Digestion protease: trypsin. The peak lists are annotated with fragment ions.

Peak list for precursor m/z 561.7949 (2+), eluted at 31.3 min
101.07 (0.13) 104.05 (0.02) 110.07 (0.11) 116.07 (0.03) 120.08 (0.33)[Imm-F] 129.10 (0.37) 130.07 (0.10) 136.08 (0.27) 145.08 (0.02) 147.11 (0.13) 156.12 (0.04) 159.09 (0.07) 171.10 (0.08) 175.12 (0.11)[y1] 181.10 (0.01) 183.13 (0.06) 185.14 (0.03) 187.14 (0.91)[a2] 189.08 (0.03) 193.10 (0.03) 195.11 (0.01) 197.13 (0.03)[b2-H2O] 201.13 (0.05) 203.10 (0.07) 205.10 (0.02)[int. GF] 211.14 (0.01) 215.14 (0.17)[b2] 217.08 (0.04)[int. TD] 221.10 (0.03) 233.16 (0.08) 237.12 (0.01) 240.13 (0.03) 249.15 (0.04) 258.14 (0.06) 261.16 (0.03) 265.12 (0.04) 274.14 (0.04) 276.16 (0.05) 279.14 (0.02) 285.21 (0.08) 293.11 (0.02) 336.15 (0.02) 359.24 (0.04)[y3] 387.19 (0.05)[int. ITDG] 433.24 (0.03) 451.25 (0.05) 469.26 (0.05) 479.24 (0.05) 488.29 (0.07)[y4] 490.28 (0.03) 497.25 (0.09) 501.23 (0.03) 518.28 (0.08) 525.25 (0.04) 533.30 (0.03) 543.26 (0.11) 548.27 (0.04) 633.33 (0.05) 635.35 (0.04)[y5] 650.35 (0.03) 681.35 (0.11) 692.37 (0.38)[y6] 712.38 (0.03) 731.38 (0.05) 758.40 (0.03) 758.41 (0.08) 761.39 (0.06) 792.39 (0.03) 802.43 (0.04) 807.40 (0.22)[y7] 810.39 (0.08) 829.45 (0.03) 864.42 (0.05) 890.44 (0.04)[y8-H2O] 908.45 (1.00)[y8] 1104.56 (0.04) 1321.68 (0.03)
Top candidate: TITDGFEIAR
Confidence in the match: near certain
Mods: none; Formula: C49H79N13O17; Precursor mass error: +3.2 ppm; Matched intensity: 49%; Cleavages seen: 7 of 9; Order not shown by the fragments: T1-I2, I8-A9